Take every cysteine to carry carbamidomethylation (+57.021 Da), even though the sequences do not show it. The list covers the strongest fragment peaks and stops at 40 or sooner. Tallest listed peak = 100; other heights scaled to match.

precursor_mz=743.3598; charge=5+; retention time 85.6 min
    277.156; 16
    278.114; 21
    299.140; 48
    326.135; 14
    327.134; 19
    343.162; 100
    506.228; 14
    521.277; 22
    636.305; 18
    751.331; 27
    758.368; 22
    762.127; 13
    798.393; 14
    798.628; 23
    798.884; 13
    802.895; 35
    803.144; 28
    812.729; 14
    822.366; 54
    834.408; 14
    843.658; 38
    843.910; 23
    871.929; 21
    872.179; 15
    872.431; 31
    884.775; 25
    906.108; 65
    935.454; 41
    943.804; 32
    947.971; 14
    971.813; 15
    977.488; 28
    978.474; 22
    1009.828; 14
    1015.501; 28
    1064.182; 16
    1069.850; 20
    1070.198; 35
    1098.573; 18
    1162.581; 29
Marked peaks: 277.156 -> internal LY, 278.114 -> internal YN, 299.140 -> internal YY-28, 326.135 -> b3-17, 327.134 -> internal YY, 343.162 -> b3, 506.228 -> b4, 521.277 -> y5, 636.305 -> y6, 751.331 -> y7, 758.368 -> y8-64, 822.366 -> y8, 834.408 -> y23^3, 872.431 -> y24^3, 906.108 -> y25^3, 935.454 -> y9, 943.804 -> y26^3, 947.971 -> y18^2, 977.488 -> y27^3, 1015.501 -> y28^3, 1069.850 -> y29^3, 1162.581 -> y12
Hits: {"NDLYYNTITNFSEKDRPENVHGGILADDM[Oxidation]GLGK": "fairly high"}
Modifications: oxidation on M29; Elemental formula: C160H246N44O56S; Theoretical neutral mass: 3711.7475 Da; Mass error: +4.1 ppm; Organism: Homo sapiens; Measured neutral mass: 3711.763 Da; Residues the ladder does not order: N1-L3, F11-D15, R16-H21, G22-I24, M29-K33

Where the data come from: The sample was obtained from Homo sapiens. Recorded for this sample: treatment: SP1 motif DNA; method: label-free; reduction/alkylation: TCEP and MMTS. Protease: trypsin. Precursor fragmentation: HCD.